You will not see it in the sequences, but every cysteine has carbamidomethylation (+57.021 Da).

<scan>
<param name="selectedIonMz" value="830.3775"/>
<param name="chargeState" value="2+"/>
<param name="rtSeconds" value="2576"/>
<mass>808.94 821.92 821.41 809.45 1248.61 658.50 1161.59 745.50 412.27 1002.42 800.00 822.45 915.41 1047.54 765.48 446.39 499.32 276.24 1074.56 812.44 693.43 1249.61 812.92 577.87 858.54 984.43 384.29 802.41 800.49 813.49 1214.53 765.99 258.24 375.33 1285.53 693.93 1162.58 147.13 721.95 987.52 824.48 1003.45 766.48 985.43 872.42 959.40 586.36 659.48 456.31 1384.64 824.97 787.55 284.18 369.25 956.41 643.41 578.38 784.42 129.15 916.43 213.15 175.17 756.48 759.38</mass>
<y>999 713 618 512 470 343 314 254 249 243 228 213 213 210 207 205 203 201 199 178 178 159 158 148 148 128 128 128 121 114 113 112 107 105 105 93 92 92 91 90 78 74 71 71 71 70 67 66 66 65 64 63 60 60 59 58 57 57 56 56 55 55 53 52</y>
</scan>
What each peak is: 129.15 is y1-18, 147.13 is y1, 276.24 is y2, 375.33 is y3, 384.29 is a4, 412.27 is b4, 446.39 is y4, 499.32 is b5, 586.36 is b6, 643.41 is b13(2+), 658.50 is y6, 659.48 is y6 iso1, 721.95 is y14(2+), 745.50 is y7, 756.48 is y15-18(2+), 765.48 is y15(2+), 784.42 is b8-18, 802.41 is b8, 821.41 is parent-18(2+), 858.54 is y8, 915.41 is b9, 916.43 is b9 iso1, 984.43 is b10-18, 985.43 is b10-18 iso1, 987.52 is y9, 1002.42 is b10, 1003.45 is b10 iso1, 1074.56 is y10, 1161.59 is y11, 1162.58 is y11 iso1, 1214.53 is b12, 1248.61 is y12, 1249.61 is y12 iso1, 1285.53 is b13, 1384.64 is b14
Sequences that fit:
#1 [Carbamyl]-SSGHSSSELSPDAVEK: 0.75
Measured neutral mass: 1658.740 Da

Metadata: The sample was obtained from Homo sapiens. The proteins were cleaved with trypsin. Setup: Orbitrap Fusion Lumos, HCD. Fragment m/z values are accurate only to about 0.5.